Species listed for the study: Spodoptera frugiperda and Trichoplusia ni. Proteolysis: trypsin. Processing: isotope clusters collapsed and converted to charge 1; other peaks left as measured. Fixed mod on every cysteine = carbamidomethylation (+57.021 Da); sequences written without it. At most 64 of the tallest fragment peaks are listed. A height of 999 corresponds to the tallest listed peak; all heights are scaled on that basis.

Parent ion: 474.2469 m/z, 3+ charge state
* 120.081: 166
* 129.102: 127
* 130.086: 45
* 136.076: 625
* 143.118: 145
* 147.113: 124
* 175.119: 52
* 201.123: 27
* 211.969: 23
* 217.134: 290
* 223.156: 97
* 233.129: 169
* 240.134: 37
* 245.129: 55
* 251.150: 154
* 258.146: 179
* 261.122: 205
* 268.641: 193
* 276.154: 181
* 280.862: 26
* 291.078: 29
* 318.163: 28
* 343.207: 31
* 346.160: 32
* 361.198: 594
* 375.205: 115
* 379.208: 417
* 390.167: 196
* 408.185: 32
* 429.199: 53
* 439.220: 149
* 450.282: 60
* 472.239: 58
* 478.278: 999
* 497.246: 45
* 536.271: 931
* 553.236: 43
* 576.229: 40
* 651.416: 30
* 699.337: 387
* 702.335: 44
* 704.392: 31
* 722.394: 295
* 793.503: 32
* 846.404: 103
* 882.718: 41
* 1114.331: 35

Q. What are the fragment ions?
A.
y1 147.11
y2 276.15
y3 439.22
y4 536.27
y4++ 268.64
y5 699.34
y6 846.40
y7++ 472.24
b2 251.15
b3 379.21
b4 478.28
b6 722.39
y1-H2O 129.10
y1-NH3 130.09
y2-H2O 258.15
b3-H2O 361.20
b6-H2O 704.39
a2 223.16
a4 450.28
int PF-CO 217.13
int YP-CO 233.13
int PF 245.13
int YP 261.12
int PYE 390.17
imm. F 120.08
imm. Y 136.08

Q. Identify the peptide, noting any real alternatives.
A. HIQVPFYPYEK
Assignment confidence: 0.99
Not ruled out: none

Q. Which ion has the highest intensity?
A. The peak at m/z 478.278 is the ion b4, which here means the first 4 residues (HIQV), charge 1+.

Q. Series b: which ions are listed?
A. b2, b3, b4 and b6.

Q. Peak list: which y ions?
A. y1, y2, y3, y4, y5, y6 and y7.